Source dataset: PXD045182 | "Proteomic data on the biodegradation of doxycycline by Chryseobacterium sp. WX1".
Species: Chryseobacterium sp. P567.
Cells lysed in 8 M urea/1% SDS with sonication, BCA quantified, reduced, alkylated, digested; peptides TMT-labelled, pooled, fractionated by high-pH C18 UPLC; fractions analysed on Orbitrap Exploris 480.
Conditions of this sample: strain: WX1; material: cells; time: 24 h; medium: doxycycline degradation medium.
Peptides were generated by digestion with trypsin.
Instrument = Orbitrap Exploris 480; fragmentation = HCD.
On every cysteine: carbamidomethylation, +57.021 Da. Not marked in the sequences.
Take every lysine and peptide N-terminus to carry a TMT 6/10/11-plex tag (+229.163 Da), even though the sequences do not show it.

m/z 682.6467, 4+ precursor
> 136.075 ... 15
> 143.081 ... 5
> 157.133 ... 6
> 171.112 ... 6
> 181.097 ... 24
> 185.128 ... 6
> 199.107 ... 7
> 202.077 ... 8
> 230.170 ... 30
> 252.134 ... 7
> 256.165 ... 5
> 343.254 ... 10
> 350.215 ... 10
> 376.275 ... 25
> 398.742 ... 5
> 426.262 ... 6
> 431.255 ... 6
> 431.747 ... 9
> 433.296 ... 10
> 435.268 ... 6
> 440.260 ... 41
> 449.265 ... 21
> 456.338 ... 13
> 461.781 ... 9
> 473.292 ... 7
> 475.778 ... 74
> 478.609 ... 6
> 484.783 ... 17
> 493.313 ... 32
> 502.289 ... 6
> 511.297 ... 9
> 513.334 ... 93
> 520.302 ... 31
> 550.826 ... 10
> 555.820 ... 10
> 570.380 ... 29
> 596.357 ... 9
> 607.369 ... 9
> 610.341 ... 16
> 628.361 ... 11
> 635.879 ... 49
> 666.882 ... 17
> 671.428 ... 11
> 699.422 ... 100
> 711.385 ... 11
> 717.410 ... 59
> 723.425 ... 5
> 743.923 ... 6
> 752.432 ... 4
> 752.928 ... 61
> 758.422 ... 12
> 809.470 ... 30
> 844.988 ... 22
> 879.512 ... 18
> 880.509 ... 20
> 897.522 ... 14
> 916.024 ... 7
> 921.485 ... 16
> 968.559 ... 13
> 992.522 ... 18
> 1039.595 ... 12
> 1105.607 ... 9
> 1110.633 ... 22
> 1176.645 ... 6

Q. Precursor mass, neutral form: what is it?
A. In daltons, 2726.558, from (m/z − 1.00728) × 4.

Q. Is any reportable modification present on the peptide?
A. Yes, it is modified: deamidation on N17.

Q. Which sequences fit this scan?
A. IINEPTAAALAYGLDKN[Deamidated]HK 99%

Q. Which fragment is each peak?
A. 136.08 is Imm-Y | 143.08 is AA internal | 157.13 is AL-CO internal | 171.11 is GL internal | 181.10 is PT-H2O internal | 185.13 is AL internal | 199.11 is PT internal | 230.17 is cleaved tag | 256.17 is AAL internal | 343.25 is b1 | 376.28 is y1 | 456.34 is b2 | 473.29 is DK internal | 478.61 is y8+++ | 493.31 is y4++ | 502.29 is y9+++ | 513.33 is y2 | 550.83 is y5++ | 570.38 is b3 | 607.37 is y6++ | 628.36 is y3 | 635.88 is y7++ | 671.43 is a4 | 699.42 is b4 | 717.41 is y8++ | 743.92 is y9-H2O++ | 752.93 is y9++ | 809.47 is y10++ | 844.99 is y11++ | 879.51 is b6-H2O | 880.51 is y12++ | 897.52 is b6 | 916.02 is y13++ | 968.56 is b7 | 1039.60 is b8 | 1110.63 is b9 | 1176.65 is b18++

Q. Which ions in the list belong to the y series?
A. y1, y2, y3, y4, y5, y6, y7, y8, y9, y10, y11, y12 and y13.